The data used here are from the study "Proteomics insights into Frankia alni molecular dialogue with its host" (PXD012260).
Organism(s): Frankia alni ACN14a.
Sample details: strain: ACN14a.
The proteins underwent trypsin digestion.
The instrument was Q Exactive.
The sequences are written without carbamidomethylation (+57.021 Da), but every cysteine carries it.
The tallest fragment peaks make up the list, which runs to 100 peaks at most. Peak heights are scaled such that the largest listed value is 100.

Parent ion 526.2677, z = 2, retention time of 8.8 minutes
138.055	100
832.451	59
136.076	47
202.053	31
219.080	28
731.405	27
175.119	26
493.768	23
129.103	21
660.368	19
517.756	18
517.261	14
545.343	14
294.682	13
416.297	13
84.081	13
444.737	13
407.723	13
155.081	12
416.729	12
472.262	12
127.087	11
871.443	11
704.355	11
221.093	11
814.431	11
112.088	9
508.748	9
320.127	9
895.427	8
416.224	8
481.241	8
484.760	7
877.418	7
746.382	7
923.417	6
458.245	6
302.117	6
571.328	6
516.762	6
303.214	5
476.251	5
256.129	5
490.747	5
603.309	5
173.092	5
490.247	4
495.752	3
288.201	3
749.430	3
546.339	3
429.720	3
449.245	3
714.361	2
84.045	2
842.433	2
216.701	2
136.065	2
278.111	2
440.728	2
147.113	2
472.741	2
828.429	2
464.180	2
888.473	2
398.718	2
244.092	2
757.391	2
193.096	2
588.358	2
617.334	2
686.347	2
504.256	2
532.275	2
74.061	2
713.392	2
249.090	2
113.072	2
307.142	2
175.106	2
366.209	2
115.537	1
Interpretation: AM[Oxidation]TADEIRK picked at isotope +1
Conf.: 0.90
Lower-ranked matches: none found
Molecular formula: C42H75N13O16S
Calculated mass: 1049.5175 Da
Stretches of unproven order: none
Assigned peaks: {"y_7": 832.45, "b_2": 219.08, "y_6": 731.41, "prec-64^2": 493.77, "y_1-18": 129.10, "y_5": 660.37, "prec-18^2+i": 517.26, "y_4": 545.34, "y_3": 416.30, "imm K-17": 84.08, "y_7-18^2": 407.72, "b_2-64": 155.08, "y_7^2": 416.73, "y_7-18": 814.43, "imm R-17": 112.09, "b_3": 320.13, "y_8-18^2": 481.24, "y_8-64^2": 458.25, "b_3-18": 302.12, "prec-18^2": 516.76, "y_2": 303.21, "b_3-64": 256.13, "y_8^2+i": 490.75, "y_8^2": 490.25, "imm E-18": 84.05, "y_1": 147.11, "imm T": 74.06, "y_6-18": 713.39, "y_6^2": 366.21}
Another precursor seems to contribute: YGGGEVGTRR (2+), giving y_1 175.12, b_2 221.09, b_3 278.11, b_5 464.18, y_5 588.36, b_9 877.42